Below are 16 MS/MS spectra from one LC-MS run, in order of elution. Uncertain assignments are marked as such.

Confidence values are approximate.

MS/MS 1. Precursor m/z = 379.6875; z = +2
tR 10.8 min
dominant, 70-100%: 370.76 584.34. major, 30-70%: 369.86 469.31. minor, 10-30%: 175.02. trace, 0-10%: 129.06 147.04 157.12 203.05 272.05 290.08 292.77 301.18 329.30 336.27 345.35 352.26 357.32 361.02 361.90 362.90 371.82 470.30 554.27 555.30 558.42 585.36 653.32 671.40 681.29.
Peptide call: SSDPAGPK
Certainty: 99%
Labelled peaks:
mz,ion
301.18,y3+
469.31,y5+
584.34,y6+
292.77,y6++
671.40,y7+
175.02,b2+
290.08,b3+
129.06,y1-H2O+
157.12,b2-H2O+
272.05,b3-H2O+
147.04,a2+ or y1+
370.76,precursor-H2O++
470.30,y5+ M+1
585.36,y6+ M+1

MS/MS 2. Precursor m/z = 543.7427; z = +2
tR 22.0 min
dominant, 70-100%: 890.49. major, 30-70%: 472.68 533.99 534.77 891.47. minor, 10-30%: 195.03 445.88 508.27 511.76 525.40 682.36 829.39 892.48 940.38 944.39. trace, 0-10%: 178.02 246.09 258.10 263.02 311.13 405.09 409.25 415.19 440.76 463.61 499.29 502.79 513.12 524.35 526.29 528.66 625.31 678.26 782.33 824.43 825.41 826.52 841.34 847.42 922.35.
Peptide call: AADM(ox)GTDYVK
Certainty: 99%
Labelled peaks:
mz,ion
246.09,y2+
409.25,y3+
524.35,y4+
625.31,y5+
682.36,y6+
829.39,y7+
415.19,y7++
944.39,y8+
472.68,y8++
508.27,y9++
258.10,b3+
405.09,b4+
678.26,b7+
841.34,b8+
940.38,b9+
922.35,b9-H2O+

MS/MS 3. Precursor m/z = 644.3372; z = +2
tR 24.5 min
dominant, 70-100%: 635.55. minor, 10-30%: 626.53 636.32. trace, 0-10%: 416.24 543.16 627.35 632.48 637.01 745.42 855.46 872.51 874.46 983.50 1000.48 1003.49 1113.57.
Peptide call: QREEISEQIR
Certainty: 99%
Labelled peaks:
mz,ion
416.24,y3+
632.48,y5+
745.42,y6+
874.46,y7+
1003.49,y8+
543.16,b4+
872.51,b7+
1000.48,b8+
1113.57,b9+
635.55,precursor-H2O++

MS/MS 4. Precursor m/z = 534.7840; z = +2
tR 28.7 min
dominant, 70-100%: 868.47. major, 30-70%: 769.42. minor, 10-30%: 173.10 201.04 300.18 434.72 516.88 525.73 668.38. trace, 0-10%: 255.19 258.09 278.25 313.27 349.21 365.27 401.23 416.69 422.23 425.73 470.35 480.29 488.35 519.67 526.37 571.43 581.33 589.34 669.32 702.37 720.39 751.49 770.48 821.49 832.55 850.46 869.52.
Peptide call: SIVTSTMTTK
Certainty: 99%
Labelled peaks:
mz,ion
349.21,y3+
480.29,y4+
581.33,y5+
668.38,y6+
769.42,y7+
868.47,y8+
434.72,y8++
201.04,b2+
300.18,b3+
401.23,b4+
589.34,b6+
720.39,b7+
850.46,y8-H2O+
425.73,y8-H2O++
470.35,b5-H2O+
702.37,b7-H2O+
173.10,a2+
525.73,precursor-H2O++
669.32,y6+ M+1
770.48,y7+ M+1
869.52,y8+ M+1

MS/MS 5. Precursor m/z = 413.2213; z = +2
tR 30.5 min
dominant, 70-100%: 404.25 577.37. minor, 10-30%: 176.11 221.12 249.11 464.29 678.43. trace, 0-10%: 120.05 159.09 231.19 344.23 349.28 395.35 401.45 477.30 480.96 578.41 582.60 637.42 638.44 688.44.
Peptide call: FTIDTTK
Certainty: 99%
Labelled peaks:
mz,ion
349.28,y3+
464.29,y4+
577.37,y5+
678.43,y6+
249.11,b2+
477.30,b4+
344.23,b3-H2O+
221.12,a2+
404.25,precursor-H2O++

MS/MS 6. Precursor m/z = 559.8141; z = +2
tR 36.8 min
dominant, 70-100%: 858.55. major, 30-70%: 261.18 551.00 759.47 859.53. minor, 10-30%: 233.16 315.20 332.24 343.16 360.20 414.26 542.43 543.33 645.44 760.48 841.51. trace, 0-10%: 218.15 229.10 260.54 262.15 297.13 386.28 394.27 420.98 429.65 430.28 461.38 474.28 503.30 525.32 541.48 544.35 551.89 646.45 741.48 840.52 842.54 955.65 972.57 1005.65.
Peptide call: LFVNSPNSIK
Certainty: 99%
Labelled peaks:
mz,ion
461.38,y4+
645.44,y6+
759.47,y7+
858.55,y8+
429.65,y8++
1005.65,y9+
503.30,y9++
261.18,b2+
360.20,b3+
474.28,b4+
972.57,b9+
741.48,y7-H2O+
840.52,y8-H2O+
543.33,b5-H2O+
955.65,b9-NH3+
233.16,a2+
332.24,a3+
841.51,b8-H2O+ or y8-NH3+
551.00,precursor-H2O++
646.45,y6+ M+1
760.48,y7+ M+1

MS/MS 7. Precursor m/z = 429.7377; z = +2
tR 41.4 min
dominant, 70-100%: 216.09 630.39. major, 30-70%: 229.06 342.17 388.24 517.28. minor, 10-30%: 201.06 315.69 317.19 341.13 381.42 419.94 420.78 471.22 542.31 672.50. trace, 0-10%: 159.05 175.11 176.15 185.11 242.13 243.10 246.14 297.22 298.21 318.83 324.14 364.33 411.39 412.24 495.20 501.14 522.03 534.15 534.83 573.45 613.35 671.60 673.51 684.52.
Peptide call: DLLEAAAR
Certainty: 99%
Labelled peaks:
mz,ion
175.11,y1+
246.14,y2+
317.19,y3+
388.24,y4+
517.28,y5+
630.39,y6+
315.69,y6++
229.06,b2+
342.17,b3+
471.22,b4+
542.31,b5+
613.35,b6+
324.14,b3-H2O+
201.06,a2+
420.78,precursor-H2O++

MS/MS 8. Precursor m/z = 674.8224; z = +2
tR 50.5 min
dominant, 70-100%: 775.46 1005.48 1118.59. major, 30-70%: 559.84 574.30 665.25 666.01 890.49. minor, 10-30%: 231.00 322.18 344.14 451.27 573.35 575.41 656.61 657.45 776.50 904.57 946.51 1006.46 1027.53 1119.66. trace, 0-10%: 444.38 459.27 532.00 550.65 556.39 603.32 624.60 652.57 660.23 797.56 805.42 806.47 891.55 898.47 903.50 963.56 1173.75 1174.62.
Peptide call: TEIDDPNLEFR
Certainty: 50%
Close rivals: TELDDPNLEFR, probability 50%
Labelled peaks (top candidate):
mz,ion
322.18,y2+
451.27,y3+
775.46,y6+
890.49,y7+
1005.48,y8+
1118.59,y9+
559.84,y9++
624.60,y10++
231.00,b2+
344.14,b3+
459.27,b4+
574.30,b5+
898.47,b8+
1027.53,b9+
556.39,b5-H2O+
666.01,precursor-H2O++
575.41,b5+ M+1
776.50,y6+ M+1
891.55,y7+ M+1
1006.46,y8+ M+1
1119.66,y9+ M+1

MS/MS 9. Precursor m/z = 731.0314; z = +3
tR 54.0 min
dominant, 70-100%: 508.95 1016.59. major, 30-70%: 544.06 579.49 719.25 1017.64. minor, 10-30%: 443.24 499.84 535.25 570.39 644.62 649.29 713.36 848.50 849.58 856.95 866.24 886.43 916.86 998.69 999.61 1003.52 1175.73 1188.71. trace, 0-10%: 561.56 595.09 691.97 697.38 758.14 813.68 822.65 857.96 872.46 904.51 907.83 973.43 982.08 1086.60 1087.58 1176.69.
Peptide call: EVMTSENLVTAPAGTTLEEAK
Certainty: 99%
Labelled peaks:
mz,ion
848.50,y8+
1016.59,y10+
508.95,y10++
1188.71,y12+
595.09,y12++
644.62,y13++
758.14,y15++
822.65,y16++
866.24,y17++
916.86,y18++
982.08,y19++
904.51,b8+
1003.52,b9+
1175.73,b11+
499.84,y10-H2O++
813.68,y16-H2O++
856.95,y17-H2O++
443.24,b4-H2O+
886.43,b8-H2O+
1086.60,b10-H2O+
579.49,b11-H2O++
649.29,a6+
544.06,b10-H2O++ or y11++
849.58,y8+ M+1
1017.64,y10+ M+1
1176.69,b11+ M+1

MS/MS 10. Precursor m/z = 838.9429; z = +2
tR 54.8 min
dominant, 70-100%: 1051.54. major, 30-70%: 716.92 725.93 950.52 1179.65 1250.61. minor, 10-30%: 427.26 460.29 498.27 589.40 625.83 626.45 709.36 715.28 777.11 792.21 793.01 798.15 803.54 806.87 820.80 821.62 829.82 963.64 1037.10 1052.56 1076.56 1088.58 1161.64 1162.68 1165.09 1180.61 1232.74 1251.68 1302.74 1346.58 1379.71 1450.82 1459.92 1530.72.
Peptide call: IIAEAQTM(ox)TLEELAK
Certainty: 99%
Labelled peaks:
mz,ion
460.29,y4+
589.40,y5+
803.54,y7+
950.52,y8+
1051.54,y9+
1179.65,y10+
1250.61,y11+
625.83,y11++
1379.71,y12+
1450.82,y13+
725.93,y13++
427.26,b4+
498.27,b5+
626.45,b6+
1088.58,b10+
1346.58,b12+
1459.92,b13+
1530.72,b14+
1161.64,y10-H2O+
1232.74,y11-H2O+
716.92,y13-H2O++
709.36,b7-H2O+
829.82,precursor-H2O++
1052.56,y9+ M+1
1180.61,y10+ M+1
1251.68,y11+ M+1

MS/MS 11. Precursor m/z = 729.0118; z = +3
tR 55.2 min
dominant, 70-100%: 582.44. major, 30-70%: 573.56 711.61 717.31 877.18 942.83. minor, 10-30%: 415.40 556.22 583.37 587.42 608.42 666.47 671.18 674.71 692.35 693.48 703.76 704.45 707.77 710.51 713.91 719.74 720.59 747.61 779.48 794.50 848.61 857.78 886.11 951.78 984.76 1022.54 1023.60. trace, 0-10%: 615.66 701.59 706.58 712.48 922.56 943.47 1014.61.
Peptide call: GLIMGGYSGGEPGTNGEFSGVAK
Certainty: 90%
Labelled peaks:
mz,ion
608.42,y6+
794.50,y8+
582.44,y12++
747.61,y16++
857.78,y18++
886.11,y19++
951.78,y20++
415.40,b4+
692.35,b7+
779.48,b8+
1022.54,b11+
984.76,b21++
573.56,y12-H2O++
877.18,y19-H2O++
693.48,b7+ M+1

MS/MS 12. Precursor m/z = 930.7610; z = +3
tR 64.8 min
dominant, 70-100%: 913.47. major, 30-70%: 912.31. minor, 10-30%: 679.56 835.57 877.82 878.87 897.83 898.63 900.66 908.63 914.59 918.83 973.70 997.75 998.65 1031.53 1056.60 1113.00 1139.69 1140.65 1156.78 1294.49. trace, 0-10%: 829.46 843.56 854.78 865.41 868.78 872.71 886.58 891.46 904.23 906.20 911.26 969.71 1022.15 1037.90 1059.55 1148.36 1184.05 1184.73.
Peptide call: MLQAFTNDDPDGNGSAGTYGVIAAGYGK
Certainty: 60%
Close rivals: other, probability 40%
Labelled peaks:
mz,ion
679.56,y7+
835.57,y9+
998.65,y10+
1156.78,y12+
829.46,y18++
1056.60,b21++
1184.05,b24++
1294.49,b26++
969.71,b19-H2O++
1139.69,y12-NH3+ or b23-H2O++

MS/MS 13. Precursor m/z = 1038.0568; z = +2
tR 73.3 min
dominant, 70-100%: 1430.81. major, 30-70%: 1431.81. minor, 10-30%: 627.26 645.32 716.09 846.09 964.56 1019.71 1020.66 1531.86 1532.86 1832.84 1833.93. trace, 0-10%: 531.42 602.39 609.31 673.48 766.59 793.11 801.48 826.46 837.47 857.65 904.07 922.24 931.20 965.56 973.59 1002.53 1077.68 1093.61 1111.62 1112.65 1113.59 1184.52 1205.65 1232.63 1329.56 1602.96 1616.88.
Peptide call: TLEEATPQQIYQAASLAIK
Certainty: 99%
Labelled peaks:
mz,ion
531.42,y5+
602.39,y6+
673.48,y7+
801.48,y8+
964.56,y9+
1077.68,y10+
1205.65,y11+
1430.81,y13+
716.09,y13++
1531.86,y14+
766.59,y14++
1602.96,y15+
931.20,y17++
645.32,b6+
1111.62,b10+
793.11,y15-H2O++
857.65,y16-H2O++
922.24,y17-H2O++
627.26,b6-H2O+
1093.61,b10-H2O+
965.56,y9+ M+1
1112.65,b10+ M+1
1431.81,y13+ M+1
1532.86,y14+ M+1

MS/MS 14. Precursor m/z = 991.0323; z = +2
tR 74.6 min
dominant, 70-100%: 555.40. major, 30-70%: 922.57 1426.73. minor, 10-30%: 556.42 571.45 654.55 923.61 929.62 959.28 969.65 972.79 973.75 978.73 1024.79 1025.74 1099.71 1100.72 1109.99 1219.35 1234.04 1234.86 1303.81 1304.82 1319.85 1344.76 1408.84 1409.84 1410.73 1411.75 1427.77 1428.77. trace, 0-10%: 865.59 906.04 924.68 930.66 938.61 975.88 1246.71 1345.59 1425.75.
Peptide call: DGYTKLGFLGGM(ox)AVPAVIR
Certainty: 90%
Labelled peaks:
mz,ion
555.40,y5+
654.55,y6+
929.62,y9+
1099.71,y11+
1246.71,y12+
1303.81,y13+
1426.73,b14+
865.59,b8-NH3+
1408.84,b14-H2O+
1409.84,b14-NH3+
556.42,y5+ M+1
930.66,y9+ M+1
1100.72,y11+ M+1
1304.82,y13+ M+1
1410.73,b14-NH3+ M+1
1427.77,b14+ M+1

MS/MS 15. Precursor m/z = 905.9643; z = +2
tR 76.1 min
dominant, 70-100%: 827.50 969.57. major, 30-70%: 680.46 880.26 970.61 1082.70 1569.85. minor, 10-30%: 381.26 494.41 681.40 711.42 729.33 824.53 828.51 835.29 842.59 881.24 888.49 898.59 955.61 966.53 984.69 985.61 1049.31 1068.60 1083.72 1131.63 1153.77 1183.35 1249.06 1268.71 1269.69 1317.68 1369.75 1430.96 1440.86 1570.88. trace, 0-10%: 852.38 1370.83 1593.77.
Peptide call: LQEATDALAAFGEIYAK
Certainty: 99%
Labelled peaks:
mz,ion
381.26,y3+
494.41,y4+
680.46,y6+
827.50,y7+
898.59,y8+
969.57,y9+
1082.70,y10+
1153.77,y11+
1268.71,y12+
1369.75,y13+
1440.86,y14+
1569.85,y15+
729.33,b7+
842.59,b8+
984.69,b10+
1131.63,b11+
1317.68,b13+
1593.77,b15+
711.42,b7-H2O+
824.53,b8-H2O+
966.53,b10-H2O+
681.40,y6+ M+1
828.51,y7+ M+1
970.61,y9+ M+1
985.61,b10+ M+1
1083.72,y10+ M+1
1269.69,y12+ M+1
1370.83,y13+ M+1
1570.88,y15+ M+1

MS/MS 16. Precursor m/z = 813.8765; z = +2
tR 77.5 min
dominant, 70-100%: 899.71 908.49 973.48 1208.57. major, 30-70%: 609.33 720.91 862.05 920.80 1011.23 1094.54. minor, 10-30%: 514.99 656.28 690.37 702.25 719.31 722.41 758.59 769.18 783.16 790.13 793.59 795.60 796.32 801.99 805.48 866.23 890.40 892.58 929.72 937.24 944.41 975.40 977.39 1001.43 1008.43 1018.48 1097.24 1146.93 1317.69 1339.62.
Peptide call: DATMNWDAIDALYK
Certainty: 99%
Labelled peaks:
mz,ion
609.33,y5+
722.41,y6+
793.59,y7+
908.49,y8+
1094.54,y9+
1208.57,y10+
1339.62,y11+
720.91,y12++
719.31,b6+
1018.48,b9+
1317.69,b12+
702.25,b6-NH3+
1001.43,b9-NH3+

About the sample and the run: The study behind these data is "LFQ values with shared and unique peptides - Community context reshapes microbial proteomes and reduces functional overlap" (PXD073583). Synthetic consortia of gut-derived bacteria were grown as single cultures, pairwise cultures and four-member communities in YCFA medium with wheat straw fiber or fructose as the carbon source. Proteomes of cell pellets and supernatants were profiled to test how community partners, versus carbon source, shape each species' protein abundance and functional overlap. Conditions of this sample: medium: YCFA medium. Proteins were digested with trypsin. Note that fragmentation was by CID. Fragments were measured at unit resolution, so match them within 0.5 m/z.